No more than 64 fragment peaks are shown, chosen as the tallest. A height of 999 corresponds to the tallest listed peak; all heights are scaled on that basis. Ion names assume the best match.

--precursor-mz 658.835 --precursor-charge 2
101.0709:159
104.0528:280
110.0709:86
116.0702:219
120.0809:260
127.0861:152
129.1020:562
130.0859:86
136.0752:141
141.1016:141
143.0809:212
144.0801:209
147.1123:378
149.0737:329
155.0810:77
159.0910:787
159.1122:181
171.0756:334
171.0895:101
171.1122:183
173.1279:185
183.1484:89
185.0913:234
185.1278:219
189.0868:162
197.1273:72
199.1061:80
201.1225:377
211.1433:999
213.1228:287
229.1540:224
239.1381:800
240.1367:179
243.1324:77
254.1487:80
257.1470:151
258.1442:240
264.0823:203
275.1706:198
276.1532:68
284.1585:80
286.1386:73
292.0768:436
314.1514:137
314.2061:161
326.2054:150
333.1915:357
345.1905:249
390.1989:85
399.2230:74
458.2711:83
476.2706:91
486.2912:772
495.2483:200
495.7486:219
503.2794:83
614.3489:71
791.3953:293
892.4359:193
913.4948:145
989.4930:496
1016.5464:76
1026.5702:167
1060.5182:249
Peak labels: 147.1123 is y1 | 476.2706 is y4 | 791.3953 is y6 | 892.4359 is y7 | 989.4930 is y8 | 495.2483 is y8++ | 1060.5182 is y9 | 257.1470 is b2 | 129.1020 is y1-H2O | 130.0859 is y1-NH3 | 239.1381 is b2-H2O | 116.0702 is a1 | 229.1540 is a2 | 159.0910 is immonium W | 495.7486 is y8++ isotope
Interpretation: (ac)-TLAPTWEELSK 90%
Modified residues: acetylation on the N-terminus
Elemental formula: C60H93N13O20
Matched intensity: 34%
Protein: Thioredoxin domain-containing protein 5 (TXNDC5, Q8NBS9)
Protein positions: 355-365
Order not shown by the fragments: T1-L2, W6-E7, E8-S10

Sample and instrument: The biological material was derived from Homo sapiens. Experimental condition: run type: fraction series; strain: MHCC97H; material: cells; health: hepatocellular carcinoma; method: Q Exactive, data-dependent LC-MS/MS. Fragmented using HCD.